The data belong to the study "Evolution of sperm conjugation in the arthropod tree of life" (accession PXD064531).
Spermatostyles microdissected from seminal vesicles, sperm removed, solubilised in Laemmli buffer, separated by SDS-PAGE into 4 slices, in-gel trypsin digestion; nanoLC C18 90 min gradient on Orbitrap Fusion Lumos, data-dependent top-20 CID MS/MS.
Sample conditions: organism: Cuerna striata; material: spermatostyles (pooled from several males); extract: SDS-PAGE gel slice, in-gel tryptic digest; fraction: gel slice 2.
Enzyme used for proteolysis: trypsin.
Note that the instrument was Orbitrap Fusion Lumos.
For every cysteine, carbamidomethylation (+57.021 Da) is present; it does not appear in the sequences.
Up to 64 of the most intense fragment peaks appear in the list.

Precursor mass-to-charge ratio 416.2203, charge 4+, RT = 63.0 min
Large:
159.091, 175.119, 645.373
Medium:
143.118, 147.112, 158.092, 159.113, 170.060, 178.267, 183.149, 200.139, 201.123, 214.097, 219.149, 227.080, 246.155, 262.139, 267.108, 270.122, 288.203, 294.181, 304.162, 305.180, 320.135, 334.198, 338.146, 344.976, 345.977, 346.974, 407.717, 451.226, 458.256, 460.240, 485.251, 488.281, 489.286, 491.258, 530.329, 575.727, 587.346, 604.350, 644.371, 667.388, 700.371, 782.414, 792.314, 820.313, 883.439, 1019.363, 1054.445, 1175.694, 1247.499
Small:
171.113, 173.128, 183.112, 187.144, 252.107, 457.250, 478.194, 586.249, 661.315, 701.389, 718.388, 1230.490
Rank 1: HEAIKDSVDHLLER
Probability correct: 99%
Calculated monoisotopic mass: 1660.8533 Da | Intensity explained: 24% | Neutral mass: 1660.852 Da
Fragment annotation: 175.12: y1; 304.16: y2; 530.33: y4; 667.39: y5; 334.20: y5^2; 782.41: y6; 267.11: b2; 338.15: b3; 451.23: b4; 158.09: y1-NH3; 320.14: b3-H2O